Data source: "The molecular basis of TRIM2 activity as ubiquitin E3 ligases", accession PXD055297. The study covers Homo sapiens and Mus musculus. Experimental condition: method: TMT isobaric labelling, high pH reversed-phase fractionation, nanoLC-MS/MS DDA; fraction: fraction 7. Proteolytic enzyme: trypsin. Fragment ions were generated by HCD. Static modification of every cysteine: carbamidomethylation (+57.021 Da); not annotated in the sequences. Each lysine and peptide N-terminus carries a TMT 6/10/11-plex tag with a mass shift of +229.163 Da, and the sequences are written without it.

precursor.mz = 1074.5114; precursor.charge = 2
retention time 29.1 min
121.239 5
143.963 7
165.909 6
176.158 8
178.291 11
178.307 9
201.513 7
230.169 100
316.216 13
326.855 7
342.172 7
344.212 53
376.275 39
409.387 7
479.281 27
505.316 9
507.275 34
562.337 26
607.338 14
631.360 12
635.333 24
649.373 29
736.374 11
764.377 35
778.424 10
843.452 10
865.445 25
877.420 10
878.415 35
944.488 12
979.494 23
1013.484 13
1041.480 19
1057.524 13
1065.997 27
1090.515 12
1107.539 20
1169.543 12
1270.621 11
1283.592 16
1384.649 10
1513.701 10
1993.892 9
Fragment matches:
y1: 376.275
y2: 505.316
y3: 562.337
y4: 649.373
y5: 778.424
y6: 865.445
y7: 979.494
y8: 1107.539
y9: 1270.621
y10: 1384.649
y11: 1513.701
b1: 344.212
b2: 507.275
b3: 635.333
b4: 764.377
b5: 878.415
b6: 1041.480
b7: 1169.543
b8: 1283.592
y4-18: 631.360
y8-17: 1090.515
a1: 316.216
a2: 479.281
a3: 607.338
a6: 1013.484
prec-17^2: 1065.997
intact tag: 230.169
Top candidate: NYQQ(deam)NYQNSESGEK
Reliability: high
Precursor mass error: -4.2 ppm; Bond coverage: 13 of 13; Order taken from the database: none